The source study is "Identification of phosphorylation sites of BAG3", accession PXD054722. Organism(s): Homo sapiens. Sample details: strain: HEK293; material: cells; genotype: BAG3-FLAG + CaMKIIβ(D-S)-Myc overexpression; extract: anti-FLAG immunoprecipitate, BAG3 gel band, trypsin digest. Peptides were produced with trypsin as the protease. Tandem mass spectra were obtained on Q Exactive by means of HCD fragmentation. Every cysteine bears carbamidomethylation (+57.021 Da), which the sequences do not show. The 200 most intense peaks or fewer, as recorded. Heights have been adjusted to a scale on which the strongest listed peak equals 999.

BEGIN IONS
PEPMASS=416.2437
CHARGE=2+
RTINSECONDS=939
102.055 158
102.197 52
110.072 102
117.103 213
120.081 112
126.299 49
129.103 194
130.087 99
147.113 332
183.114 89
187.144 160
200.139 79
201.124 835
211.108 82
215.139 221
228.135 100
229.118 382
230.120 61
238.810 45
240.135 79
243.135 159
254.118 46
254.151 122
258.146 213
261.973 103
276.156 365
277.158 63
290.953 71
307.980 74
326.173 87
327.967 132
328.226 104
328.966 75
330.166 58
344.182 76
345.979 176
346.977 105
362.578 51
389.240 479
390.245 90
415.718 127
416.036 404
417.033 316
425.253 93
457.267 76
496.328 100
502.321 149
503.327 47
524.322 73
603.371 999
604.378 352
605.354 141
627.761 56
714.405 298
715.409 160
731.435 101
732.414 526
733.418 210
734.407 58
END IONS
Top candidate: VQ[+0.9840]TILEK (0.99)
Molecular formula: C37H66N8O13 | Calculated monoisotopic mass: 830.4749 Da | Mass error: -2.5 ppm | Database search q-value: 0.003 | Protein: BAG family molecular chaperone regulator 3 (BAG3, O95817) | Taxon: Homo sapiens | Neutral mass: 830.473 Da | Residues the ladder does not order: none
Fragment matches: 147.113 = y1, 276.156 = y2, 389.240 = y3, 502.321 = y4, 603.371 = y5, 732.414 = y6, 229.118 = b2, 330.166 = b3, 129.103 = y1-H2O, 130.087 = y1-NH3, 258.146 = y2-H2O, 714.405 = y6-H2O, 211.108 = b2-H2O, 201.124 = a2, 187.144 = int(TI-CO), 215.139 = int(TI), 243.135 = int(LE), 326.173 = int(Q[+0.9840]TI-H2O), 328.226 = int(TIL), 344.182 = int(Q[+0.9840]TI), 457.267 = int(Q[+0.9840]TIL), 102.055 = imm E, 230.120 = b2 M+1, 277.158 = y2 M+1, 390.245 = y3 M+1, 503.327 = y4 M+1, 604.378 = y5 M+1, 715.409 = y6-H2O M+1, 733.418 = y6 M+1